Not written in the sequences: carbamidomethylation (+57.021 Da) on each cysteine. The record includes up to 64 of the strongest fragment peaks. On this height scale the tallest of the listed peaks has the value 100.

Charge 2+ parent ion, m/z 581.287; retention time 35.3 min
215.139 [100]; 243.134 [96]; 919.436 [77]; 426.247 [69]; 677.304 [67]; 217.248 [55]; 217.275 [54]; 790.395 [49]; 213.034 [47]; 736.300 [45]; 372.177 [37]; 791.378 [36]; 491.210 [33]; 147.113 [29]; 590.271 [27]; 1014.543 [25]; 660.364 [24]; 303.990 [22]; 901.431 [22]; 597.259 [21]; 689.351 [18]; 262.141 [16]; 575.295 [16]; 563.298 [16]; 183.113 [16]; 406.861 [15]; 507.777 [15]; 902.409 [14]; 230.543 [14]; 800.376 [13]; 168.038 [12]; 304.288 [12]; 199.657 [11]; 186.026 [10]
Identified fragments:
- y1 +K, 147.113
- y2 +D, 262.141
- y4 +ND, 491.210
- y5 +V, 590.271
- y6 +S, 677.304
- y7 +L, 790.395
- y8 +E, 919.436
- b2 +LE, 243.134
- b3 +E, 372.177
- y8-18, 901.431
- y8-17, 902.409
- a2, 215.139
Top hit: LEELSVNDDK
Confidence: 0.99
PTMs: none
Molecular formula: C48H80N12O21
Monoisotopic mass: 1160.5561 Da
Bonds covered: 7 of 9
Measured neutral mass: 1160.559 Da
Order taken from the database: L1-E2, N7-D8

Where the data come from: Source species: Danio rerio. Study of the role of Bbs1/BBSome in zebrafish photoreceptor outer segment protein composition. Outer segments were mechanically isolated and sucrose-gradient enriched from adult (5 month) zygotic bbs1 mutants and wild-type sibling controls (4 pooled samples each) and analysed by label-free quantitative proteomics. The sample: material: photoreceptor outer segments (retina); genotype: bbs1 knockout; time: adult, 5 months; extract: sucrose gradient enriched outer segments. Digested with trypsin. Fragment spectra were generated by HCD and measured on Q Exactive HF.